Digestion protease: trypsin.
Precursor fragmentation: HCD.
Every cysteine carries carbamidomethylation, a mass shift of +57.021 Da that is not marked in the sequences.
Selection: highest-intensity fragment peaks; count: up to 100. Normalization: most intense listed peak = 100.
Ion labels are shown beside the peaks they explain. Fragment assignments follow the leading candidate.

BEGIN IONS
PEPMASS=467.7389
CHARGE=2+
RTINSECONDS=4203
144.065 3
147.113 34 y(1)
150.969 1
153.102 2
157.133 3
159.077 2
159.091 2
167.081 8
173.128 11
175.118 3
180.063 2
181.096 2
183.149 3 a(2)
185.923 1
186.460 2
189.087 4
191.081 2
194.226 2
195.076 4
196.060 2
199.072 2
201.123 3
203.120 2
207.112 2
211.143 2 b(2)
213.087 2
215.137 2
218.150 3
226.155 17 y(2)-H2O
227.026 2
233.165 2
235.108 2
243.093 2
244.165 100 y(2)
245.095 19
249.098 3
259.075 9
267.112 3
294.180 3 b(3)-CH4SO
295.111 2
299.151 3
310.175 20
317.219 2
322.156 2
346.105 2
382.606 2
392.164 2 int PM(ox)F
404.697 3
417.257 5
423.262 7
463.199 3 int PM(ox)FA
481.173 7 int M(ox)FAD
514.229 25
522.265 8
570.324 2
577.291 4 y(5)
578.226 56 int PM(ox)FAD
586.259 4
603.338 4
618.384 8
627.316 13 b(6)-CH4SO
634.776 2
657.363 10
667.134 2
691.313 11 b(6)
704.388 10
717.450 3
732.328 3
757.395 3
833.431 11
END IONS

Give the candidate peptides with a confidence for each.
IPM(ox)FADPK - probable, 90%

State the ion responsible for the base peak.
Peak at m/z 244.165, assigned y(2): the last 2 residues (PK), charge 1+.

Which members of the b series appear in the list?
b2 and b6.